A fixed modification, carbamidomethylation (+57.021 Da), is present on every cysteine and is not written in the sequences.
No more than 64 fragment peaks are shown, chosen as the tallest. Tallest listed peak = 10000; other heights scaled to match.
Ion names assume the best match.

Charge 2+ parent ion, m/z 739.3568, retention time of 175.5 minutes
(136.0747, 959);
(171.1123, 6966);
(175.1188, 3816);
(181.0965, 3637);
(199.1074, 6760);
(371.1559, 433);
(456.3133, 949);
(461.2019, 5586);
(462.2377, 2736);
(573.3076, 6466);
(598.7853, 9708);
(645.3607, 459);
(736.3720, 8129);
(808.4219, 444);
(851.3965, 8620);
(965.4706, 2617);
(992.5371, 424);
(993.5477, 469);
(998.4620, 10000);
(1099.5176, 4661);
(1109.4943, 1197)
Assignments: y8 = 998.4620 | y10 2+ = 598.7853 | y7 = 851.3965 | y6 = 736.3720 | int. GI = 171.1123 | int. PT = 199.1074 | y5 = 573.3076 | int. PTFD = 461.2019 | y9 = 1099.5176 | y1 = 175.1188 | int. PT-H2O = 181.0965 | b5-H2O = 462.2377 | immonium Y = 136.0747
Proposed peptides:
* [Gln->pyro-Glu]-QGIPTFDYGNNIR	confident, 99%
Modifications: cyclisation to pyroglutamate on the N-terminus
Theoretical neutral mass: 1476.6997 Da
Intensity explained: 92%
Backbone bonds with an ion: 7 of 12
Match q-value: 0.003
Protein's organism: Pseudomonas putida
Precursor neutral mass: 1476.699 Da
Residues whose order the peaks leave open: Q1-I3, G9-I12

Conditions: The sample under study is from Pseudomonas putida KT2440. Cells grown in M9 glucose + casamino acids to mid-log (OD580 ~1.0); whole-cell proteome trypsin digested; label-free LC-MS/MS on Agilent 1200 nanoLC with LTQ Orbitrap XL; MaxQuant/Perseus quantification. The sample: strain: PaW85 (KT2440 isogenic); material: whole cells; genotype: truA deletion; medium: M9 glucose + casamino acids; time: mid-log phase. Cleaved with trypsin. Instrument of acquisition: LTQ Orbitrap XL.